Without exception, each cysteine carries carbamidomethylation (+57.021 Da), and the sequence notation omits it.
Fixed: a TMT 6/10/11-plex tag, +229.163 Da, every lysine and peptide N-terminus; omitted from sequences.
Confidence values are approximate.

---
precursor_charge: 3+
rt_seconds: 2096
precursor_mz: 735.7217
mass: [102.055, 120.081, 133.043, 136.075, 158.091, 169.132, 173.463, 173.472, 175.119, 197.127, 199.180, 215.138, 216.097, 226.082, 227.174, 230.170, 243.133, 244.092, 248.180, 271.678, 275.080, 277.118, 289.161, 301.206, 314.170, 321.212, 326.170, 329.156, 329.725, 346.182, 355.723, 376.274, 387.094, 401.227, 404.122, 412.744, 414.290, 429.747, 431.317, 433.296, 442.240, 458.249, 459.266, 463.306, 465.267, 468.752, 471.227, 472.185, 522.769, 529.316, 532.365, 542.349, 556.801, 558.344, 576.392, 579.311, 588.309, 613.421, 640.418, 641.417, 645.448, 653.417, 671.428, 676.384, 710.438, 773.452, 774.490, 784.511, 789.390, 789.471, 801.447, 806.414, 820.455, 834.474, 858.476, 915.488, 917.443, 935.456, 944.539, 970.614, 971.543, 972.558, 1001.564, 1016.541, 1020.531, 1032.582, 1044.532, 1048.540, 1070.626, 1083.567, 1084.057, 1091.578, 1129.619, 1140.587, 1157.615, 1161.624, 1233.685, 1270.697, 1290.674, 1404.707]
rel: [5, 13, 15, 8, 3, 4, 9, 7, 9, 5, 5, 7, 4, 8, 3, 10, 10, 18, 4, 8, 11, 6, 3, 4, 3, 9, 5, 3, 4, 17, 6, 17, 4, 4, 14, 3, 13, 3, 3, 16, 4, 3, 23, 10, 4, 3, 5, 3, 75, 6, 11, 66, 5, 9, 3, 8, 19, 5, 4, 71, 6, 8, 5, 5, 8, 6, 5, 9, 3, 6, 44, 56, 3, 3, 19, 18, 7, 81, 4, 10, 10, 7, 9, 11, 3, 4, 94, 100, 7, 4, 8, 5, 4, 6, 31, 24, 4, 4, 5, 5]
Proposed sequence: ALQVCNEIIEAFELGNR
Confidence: 0.99
Modifications: only the fixed ones; Formula: C93[13C]4H158N25[15N]O30S; Error: -1.3 ppm; Intensity explained: 68%; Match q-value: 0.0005; Protein match: Alpha-mannosidase (CTHT_0067100, G0SGP6); Position in protein: 237-253
Identified fragments: 102.055 Imm-E, 120.081 Imm-F, 133.043 Imm-C(cam), 158.091 y1-NH3, 175.119 y1, 199.180 int II-CO, 215.138 int EI-CO, 216.097 int NE-CO, 226.082 int NE-H2O, 227.174 int II, 230.170 cleaved tag, 243.133 int EI, 244.092 int NE, 275.080 int CN, 277.118 int FE, 289.161 y2, 301.206 b1, 314.170 int IEA, 329.156 y3-NH3, 346.182 y3, 404.122 int CNE, 414.290 b2, 442.240 y4-NH3, 459.266 y4, 542.349 b3, 588.309 y5, 613.421 a4, 641.417 b4, 773.452 a5, 789.390 y7-NH3, 801.447 b5, 806.414 y7, 915.488 b6, 917.443 y8-H2O, 935.456 y8, 1016.541 a7, 1044.532 b7, 1048.540 y9, 1129.619 a8, 1140.587 b8-NH3, 1157.615 b8, 1161.624 y10, 1270.697 b9, 1290.674 y11, 1404.707 y12

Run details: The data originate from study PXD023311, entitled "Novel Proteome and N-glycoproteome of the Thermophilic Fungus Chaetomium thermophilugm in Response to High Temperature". Species of origin: Thermochaetoides thermophila. Recorded for this sample: strain: CGMCC 3.17990; material: mycelium; medium: CCM medium; time: 3 days growth; temperature: 30, 50 and 55 °C mixed in one TMT set; fraction: 5. The peptides result from digestion with trypsin. Instrument: Q Exactive Plus (fragmentation by HCD).